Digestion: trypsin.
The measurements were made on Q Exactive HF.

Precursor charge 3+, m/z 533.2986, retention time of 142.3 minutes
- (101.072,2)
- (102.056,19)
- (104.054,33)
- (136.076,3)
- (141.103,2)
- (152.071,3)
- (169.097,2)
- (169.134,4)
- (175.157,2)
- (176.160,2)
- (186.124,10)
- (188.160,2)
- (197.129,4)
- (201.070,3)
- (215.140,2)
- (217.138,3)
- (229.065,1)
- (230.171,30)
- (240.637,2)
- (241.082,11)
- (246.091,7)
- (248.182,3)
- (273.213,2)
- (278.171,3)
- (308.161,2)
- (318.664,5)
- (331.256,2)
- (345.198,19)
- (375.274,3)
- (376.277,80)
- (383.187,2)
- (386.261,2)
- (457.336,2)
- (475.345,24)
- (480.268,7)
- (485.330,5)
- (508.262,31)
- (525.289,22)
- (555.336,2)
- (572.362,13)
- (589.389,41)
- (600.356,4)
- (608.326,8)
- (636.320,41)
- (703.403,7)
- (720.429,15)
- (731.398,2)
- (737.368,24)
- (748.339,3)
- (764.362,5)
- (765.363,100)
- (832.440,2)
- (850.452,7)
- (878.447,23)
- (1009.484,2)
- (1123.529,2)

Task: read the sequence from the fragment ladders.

Precursor record: m/z 533.2986 | charge 3+ | neutral mass 1596.874 Da.

y series, C-terminal end first, starting from the mass of water plus a proton (19.018):
y1 376.277: +357.259 = K(+229.16)
y2 475.345: +99.068 = V
y3 589.389: +114.044 = N
y4 720.429: +131.040 = M
Step from the last y ion to MH+: 877.45 = an unread stretch

We read the b series from the N-terminus, starting from a proton (1.007):
b1 345.198: +344.191 = D with the terminal +229.16
b2 508.262: +163.064 = Y
b3 636.320: +128.058 = Q
b4 765.363: +129.043 = E
b5 878.447: +113.084 = L/I
b6 1009.484: +131.037 = M
b7 1123.529: +114.045 = N
(MH+ - H2O) less the final b ion: 456.34 = a gap that fits K(+229.16) + V (order open)

The matching peptide is (tmt)-DYQELMNVK(tmt); 1596.859 Da is its calculated mass. Telling L from I takes more than these masses.

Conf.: high
Interpreted peaks: 765.363 [b4]; 376.277 [y1]; 589.389 [y3]; 636.320 [b3]; 104.054 [M immonium]; 508.262 [b2]; 230.171 [whole tag]; 475.345 [y2]; 737.368 [a4]; 878.447 [b5]; 345.198 [b1]; 102.056 [E immonium]; 720.429 [y4]; 572.362 [y3-NH3]; 608.326 [a3]; 703.403 [y4-NH3]; 850.452 [a5]; 480.268 [a2]; 246.091 [MN internal]; 136.076 [Y immonium]; 748.339 [b4-NH3]; 101.072 [Q immonium]; 1009.484 [b6]; 457.336 [y2-H2O]; 1123.529 [b7]